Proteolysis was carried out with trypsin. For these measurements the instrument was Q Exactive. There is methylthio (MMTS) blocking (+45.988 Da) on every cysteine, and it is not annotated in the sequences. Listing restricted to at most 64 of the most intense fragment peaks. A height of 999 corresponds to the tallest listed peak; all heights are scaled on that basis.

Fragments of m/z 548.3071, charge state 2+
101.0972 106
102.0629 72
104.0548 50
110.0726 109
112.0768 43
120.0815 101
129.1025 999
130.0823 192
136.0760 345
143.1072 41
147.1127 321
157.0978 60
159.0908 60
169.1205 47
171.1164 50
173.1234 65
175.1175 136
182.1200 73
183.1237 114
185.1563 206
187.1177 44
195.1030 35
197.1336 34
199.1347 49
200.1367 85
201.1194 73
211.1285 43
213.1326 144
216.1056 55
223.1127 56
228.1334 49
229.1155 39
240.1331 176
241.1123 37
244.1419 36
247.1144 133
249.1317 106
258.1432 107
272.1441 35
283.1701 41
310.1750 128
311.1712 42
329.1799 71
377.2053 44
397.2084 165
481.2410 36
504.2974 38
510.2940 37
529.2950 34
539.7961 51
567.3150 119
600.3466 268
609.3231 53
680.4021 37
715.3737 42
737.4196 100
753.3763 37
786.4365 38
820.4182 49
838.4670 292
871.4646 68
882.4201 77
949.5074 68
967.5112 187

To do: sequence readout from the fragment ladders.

Taking the precursor at m/z 548.3071 with its charge of 2+, we get a neutral mass of 1094.600 Da.

Stepping through the y ions from the C-terminus, beginning from water plus a proton (19.018):
y1 147.1127: +128.0949 = K
y2 310.1750: +163.0623 = Y
y3 397.2084: +87.0334 = S
y4 510.2940: +113.0856 = L/I
y5 567.3150: +57.0210 = G
y6 680.4021: +113.0871 = L/I
y7 737.4196: +57.0175 = G
y8 838.4670: +101.0474 = T
y9 967.5112: +129.0442 = E
Mass difference, last y ion to MH+: 128.10 = K

Series: b; read from: N-terminus; start: a proton (1.007):
b2 258.1432: +257.1359 = possibly A + W, or E + K, or R + T (order not shown)
b(n) 529.2950: +271.1518 = residues left unassigned
b(n) 786.4365: +257.1415 = possibly E + K, or R + T (order not shown)
b(n) 949.5074: +163.0709 = Y
Step from the last b ion to MH+ less water: 128.09 = K

The peptide assignment is KETGLGLSYK, for which the calculated mass is 1094.597 Da. The masses do not tell L from I, so that choice is not read from the ladders.

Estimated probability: 99%
Fragment ions:
| m/z | ion |
|---|---|
| 129.1025 | y1-H2O |
| 136.0760 | imm(Y) |
| 147.1127 | y1 |
| 838.4670 | y8 |
| 967.5112 | y9 |
| 240.1331 | b2-H2O |
| 397.2084 | y3 |
| 310.1750 | y2 |
| 567.3150 | y5 |
| 258.1432 | b2 |
| 737.4196 | y7 |
| 329.1799 | int(TGLG) |
| 949.5074 | b9 |
| 539.7961 | precursor-NH3²⁺ |
| 228.1334 | int(GLG) |
| 786.4365 | b8 |
| 680.4021 | y6 |
| 510.2940 | y4 |
| 529.2950 | b5 |